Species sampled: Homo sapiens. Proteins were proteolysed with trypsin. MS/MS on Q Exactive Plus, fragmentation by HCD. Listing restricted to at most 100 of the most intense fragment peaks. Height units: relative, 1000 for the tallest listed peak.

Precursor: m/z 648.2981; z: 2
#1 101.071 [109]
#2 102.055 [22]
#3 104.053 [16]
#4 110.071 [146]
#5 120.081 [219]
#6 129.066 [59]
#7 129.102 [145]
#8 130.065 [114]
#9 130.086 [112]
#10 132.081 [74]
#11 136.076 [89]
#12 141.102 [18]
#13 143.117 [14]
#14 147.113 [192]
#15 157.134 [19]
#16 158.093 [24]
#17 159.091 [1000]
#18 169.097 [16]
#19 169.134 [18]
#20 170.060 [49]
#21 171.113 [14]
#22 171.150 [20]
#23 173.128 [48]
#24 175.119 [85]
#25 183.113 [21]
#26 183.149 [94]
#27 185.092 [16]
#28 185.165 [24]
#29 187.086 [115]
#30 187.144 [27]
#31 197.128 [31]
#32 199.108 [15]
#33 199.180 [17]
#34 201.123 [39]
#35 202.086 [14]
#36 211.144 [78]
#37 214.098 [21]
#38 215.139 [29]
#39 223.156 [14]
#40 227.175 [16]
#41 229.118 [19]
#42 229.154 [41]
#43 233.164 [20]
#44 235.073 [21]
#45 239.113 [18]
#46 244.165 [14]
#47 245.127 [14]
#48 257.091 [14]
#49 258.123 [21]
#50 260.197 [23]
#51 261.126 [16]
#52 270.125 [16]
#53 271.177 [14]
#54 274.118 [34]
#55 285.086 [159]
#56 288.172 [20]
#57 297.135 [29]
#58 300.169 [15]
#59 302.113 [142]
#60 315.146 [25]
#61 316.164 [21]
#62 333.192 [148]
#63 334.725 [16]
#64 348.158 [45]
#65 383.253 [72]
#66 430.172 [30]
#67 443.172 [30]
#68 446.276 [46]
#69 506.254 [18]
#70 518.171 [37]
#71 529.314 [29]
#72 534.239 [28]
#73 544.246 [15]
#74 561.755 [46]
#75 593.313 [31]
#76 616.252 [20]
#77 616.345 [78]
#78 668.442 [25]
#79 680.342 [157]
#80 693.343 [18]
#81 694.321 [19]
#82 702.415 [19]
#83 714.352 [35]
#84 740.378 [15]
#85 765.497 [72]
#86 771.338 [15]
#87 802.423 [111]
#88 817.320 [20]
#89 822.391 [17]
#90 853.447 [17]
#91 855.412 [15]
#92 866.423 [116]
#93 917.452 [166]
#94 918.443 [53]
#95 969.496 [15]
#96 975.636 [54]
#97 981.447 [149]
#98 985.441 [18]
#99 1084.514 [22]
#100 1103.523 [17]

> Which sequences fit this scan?
GAWDWSM(ox)LWK
Probability: 0.99
Other candidates: -

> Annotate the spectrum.
101.071,a2
104.053,imm M
129.066,b2
129.102,y1-H2O
130.086,y1-NH3
147.113,y1
159.091,imm W
297.135,b3-H2O
315.146,b3
316.164,y2-NH3
333.192,y2
348.158,int SM(ox)L
430.172,b4
446.276,y3
529.314,y4-CH4SO
534.239,int WSM(ox)L
593.313,y4
616.252,b5
616.345,y5-CH4SO
680.342,y5
802.423,y6-CH4SO
866.423,y6
917.452,y7-CH4SO
981.447,y7
1103.523,y8-CH4SO

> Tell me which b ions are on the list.
b2, b3, b4 and b5.

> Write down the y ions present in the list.
y1, y2, y3, y4, y5, y6 and y7.